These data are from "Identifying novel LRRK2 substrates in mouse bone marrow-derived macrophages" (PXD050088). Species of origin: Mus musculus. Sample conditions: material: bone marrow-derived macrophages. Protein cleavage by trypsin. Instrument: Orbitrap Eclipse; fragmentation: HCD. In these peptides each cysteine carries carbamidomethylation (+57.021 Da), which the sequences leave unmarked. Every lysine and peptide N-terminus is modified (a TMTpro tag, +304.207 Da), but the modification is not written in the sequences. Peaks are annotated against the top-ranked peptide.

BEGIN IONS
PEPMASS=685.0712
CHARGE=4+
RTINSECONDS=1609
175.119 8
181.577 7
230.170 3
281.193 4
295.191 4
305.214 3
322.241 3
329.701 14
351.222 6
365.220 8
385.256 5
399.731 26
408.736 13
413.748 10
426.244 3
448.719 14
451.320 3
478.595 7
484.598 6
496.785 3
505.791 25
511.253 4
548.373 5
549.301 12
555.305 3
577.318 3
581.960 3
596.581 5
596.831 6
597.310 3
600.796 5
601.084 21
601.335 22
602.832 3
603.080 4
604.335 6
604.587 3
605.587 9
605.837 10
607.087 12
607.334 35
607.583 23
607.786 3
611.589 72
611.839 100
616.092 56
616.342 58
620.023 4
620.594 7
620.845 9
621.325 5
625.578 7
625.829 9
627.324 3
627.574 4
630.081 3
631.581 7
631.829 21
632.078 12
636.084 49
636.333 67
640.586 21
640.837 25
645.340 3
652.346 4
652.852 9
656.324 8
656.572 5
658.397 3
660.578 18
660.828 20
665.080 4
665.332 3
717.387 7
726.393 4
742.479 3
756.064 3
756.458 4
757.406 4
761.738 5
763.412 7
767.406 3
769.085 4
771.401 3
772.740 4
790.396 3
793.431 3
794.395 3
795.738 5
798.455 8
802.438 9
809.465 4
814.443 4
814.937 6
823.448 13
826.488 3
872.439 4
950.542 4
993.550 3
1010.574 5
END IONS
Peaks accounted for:
y(1) 175.12
y(3) 385.26
y(6)^2 365.22
y(7) 826.49
y(7)^2 413.75
y(9) 1010.57
y(9)^2 505.79
y(15)^2 872.44
y(15)^3 581.96
b(3)^2 295.19
y(7)-17 809.47
y(9)-17 993.55
y(9)-18^2 496.79
y(11)-98^2 604.34
y(15)-98^2 823.45
b(4)-98 658.40
b(4)-98^2 329.70
b(6)-98^2 448.72
precursor-98^4 660.58
cleaved tag 305.21
precursor-98^4 M+1 660.83
Top candidate: RGAS(ph)AS(ph)PQGRQS(ph)PSPSTRPIR - 0.90
Elemental formula: C97[13C]7H181N36[15N]2O42P3
Precursor mass error: -1.0 ppm
Explained intensity: 16%
Bonds covered: 7 of 20
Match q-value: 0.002
Source protein: Serine/arginine repetitive matrix protein 1 (Srrm1, Q52KI8)
Position in protein: 720-740
Precursor neutral mass: 2736.256 Da
Order not shown by the fragments: R1-A3, S4-S6, P7-S12, P13-S14, S16-R18, P19-I20